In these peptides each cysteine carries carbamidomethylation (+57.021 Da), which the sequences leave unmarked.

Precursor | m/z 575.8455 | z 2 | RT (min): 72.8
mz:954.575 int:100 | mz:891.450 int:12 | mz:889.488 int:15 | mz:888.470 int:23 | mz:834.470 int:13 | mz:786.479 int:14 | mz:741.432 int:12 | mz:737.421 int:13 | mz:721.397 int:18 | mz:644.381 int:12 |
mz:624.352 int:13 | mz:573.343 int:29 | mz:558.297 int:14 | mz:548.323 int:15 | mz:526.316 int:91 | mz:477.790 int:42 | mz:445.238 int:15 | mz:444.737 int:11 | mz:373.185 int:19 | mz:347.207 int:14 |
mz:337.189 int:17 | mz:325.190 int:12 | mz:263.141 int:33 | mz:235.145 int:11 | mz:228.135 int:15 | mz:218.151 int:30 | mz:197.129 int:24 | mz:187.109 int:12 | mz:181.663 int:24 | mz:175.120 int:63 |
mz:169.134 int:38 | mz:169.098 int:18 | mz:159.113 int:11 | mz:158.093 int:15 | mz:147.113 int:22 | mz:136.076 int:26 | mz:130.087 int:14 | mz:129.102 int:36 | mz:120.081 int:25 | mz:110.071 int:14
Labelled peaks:
ion	m/z
y1 +K	147.113
y2 +A	218.151
y7	786.479
y9 +PA	954.575
y9(2+)	477.790
y10(2+) +P	526.316
b2 +VP	197.129
b7	721.397
y1-H2O	129.102
y1-NH3	130.087
b4-H2O	347.207
a2	169.134
internal-PA	169.098
internal-QV	228.135
Peptide: VPPALDQVIAK (confidence 99%)
Formula: C53H91N13O15
Error: +0.6 ppm
Explained intensity: 50%
Protein: Serine/threonine-protein kinase PknD (pknD, P9WI79)
Residues: 242-252
Species: Mycobacterium tuberculosis
Neutral mass: 1149.676 Da
Residues the ladder does not order: P3-A4, L5-Q7, V8-I9

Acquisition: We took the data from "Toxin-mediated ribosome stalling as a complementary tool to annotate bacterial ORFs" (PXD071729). The material is from Mycobacterium tuberculosis H37Rv. Peptides were generated by digestion with trypsin. Acquisition was done on Orbitrap Eclipse.